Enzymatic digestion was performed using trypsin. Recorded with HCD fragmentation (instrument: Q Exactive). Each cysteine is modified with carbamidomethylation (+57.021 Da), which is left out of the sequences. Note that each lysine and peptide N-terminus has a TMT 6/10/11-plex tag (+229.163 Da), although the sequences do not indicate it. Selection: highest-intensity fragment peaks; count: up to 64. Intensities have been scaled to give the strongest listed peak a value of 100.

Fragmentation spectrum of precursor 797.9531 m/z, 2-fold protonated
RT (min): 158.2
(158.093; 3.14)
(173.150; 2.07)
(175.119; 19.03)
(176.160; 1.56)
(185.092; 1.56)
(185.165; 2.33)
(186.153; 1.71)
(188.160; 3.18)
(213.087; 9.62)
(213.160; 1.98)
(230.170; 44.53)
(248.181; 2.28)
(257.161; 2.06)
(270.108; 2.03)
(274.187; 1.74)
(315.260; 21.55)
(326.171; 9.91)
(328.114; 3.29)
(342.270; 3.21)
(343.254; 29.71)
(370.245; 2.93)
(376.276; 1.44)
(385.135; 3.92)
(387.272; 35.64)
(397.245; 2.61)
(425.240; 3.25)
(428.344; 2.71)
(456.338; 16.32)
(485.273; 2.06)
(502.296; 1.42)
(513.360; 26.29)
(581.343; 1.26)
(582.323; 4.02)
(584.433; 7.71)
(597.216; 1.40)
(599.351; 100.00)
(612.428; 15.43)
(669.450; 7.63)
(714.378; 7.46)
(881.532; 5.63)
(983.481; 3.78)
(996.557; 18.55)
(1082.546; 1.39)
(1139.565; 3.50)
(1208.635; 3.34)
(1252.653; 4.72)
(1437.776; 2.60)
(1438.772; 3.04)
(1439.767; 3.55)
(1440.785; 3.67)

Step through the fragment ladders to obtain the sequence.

Charge 2+ and m/z 797.9531 put the neutral mass of the precursor at 1593.892 Da.

y-ion series, C-terminus onward, starting at 19.018 (water plus a proton):
y1 175.119: +156.101 = R
y2 274.187: +99.068 = V
y3 387.272: +113.085 = L/I
y4 502.296: +115.024 = D
y5 599.351: +97.055 = P
y6 714.378: +115.027 = D
y ion 983.481: +269.103 = a gap (residues unknown)
y ion 1082.546: +99.065 = V
y ion 1139.565: +57.019 = G
y ion 1252.653: +113.088 = L/I
Step from the last y ion to MH+: 342.25 = L/I with the terminal +229.16

b series read N-terminus first; origin at a proton (1.007):
b1 343.254: +342.247 = L/I with the terminal +229.16
b2 456.338: +113.084 = L/I
b3 513.360: +57.022 = G
b4 612.428: +99.068 = V
b5 669.450: +57.022 = G
b7 881.532: +212.082 = a gap consistent with D + P
b8 996.557: +115.025 = D
b10 1208.635: +212.078 = a gap consistent with D + P
MH+ minus water minus the last b ion: 368.25 = a gap (residues unknown)

What the steps support is LLGVG{212.082}DPDLVR; they leave the rest open. Any L could be I.

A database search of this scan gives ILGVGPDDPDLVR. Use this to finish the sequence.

212.082 Da is PD, whose residues add up to 212.080.
Its calculated mass is 1593.893 Da, and the precursor gives 1593.892.

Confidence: 99%
Fragment annotation: 599.351 y5; 230.170 tag ion; 387.272 y3; 343.254 b1; 513.360 b3; 315.260 a1; 175.119 y1; 996.557 b8; 456.338 b2; 612.428 b4; 326.171 int PDL; 213.087 int PD; 584.433 a4; 669.450 b5; 714.378 y6; 881.532 b7; 1252.653 y12; 582.323 y5-NH3; 385.135 int GPDD; 983.481 y9; 1139.565 y11; 1208.635 b10; 328.114 int PDD; 425.240 int PDLV; 158.093 y1-NH3; 370.245 y3-NH3; 428.344 a2; 185.165 int LV-CO; 257.161 y2-NH3; 485.273 y4-NH3; 270.108 int GPD; 213.160 int LV; 274.187 y2; 185.092 int PD-CO; 502.296 y4; 1082.546 y10; 581.343 y5-H2O